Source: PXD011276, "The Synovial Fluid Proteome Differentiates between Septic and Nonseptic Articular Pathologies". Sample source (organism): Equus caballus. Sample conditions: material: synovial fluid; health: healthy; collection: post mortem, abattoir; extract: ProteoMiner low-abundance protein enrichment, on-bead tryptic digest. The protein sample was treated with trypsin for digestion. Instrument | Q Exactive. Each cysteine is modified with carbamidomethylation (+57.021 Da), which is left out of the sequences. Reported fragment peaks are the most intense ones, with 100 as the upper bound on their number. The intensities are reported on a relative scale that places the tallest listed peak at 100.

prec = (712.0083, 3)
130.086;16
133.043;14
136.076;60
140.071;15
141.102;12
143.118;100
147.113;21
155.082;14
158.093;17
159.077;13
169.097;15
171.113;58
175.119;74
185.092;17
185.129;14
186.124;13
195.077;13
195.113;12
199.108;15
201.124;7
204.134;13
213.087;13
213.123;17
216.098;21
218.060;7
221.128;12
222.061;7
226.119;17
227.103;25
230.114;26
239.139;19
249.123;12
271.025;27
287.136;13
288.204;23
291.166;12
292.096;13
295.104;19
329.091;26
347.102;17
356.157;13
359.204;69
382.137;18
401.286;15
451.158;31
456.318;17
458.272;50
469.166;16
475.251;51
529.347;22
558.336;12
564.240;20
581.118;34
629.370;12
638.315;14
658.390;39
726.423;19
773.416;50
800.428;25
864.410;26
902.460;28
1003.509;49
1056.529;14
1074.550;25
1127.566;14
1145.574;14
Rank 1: AVEGCVSASQAATEDEQLLR 99%
Monoisotopic mass: 2133.0008 Da | Intensity explained: 39% | Bonds covered: 11 of 19 | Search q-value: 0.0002 | Taxon: Equus caballus
What each peak is:
133.043  immonium C(cam)
143.118  a2
158.093  y1-NH3
171.113  b2
175.119  y1
287.136  int ASQ
288.204  y2
329.091  int EGC-H2O
347.102  int EGC
401.286  y3
529.347  y4
658.390  y5
773.416  y6
902.460  y7
1003.509  y8
1056.529  y9-H2O
1074.550  y9
1127.566  y10-H2O
1145.574  y10
Likely co-fragmented peptide: TQSM(ox)GLGSDGFTDSHHFGVPEYPSSGK (4+), giving y1 147.113, y2 204.134, b2 230.114, y3 291.166, y5 475.251, y6 638.315, y8 864.410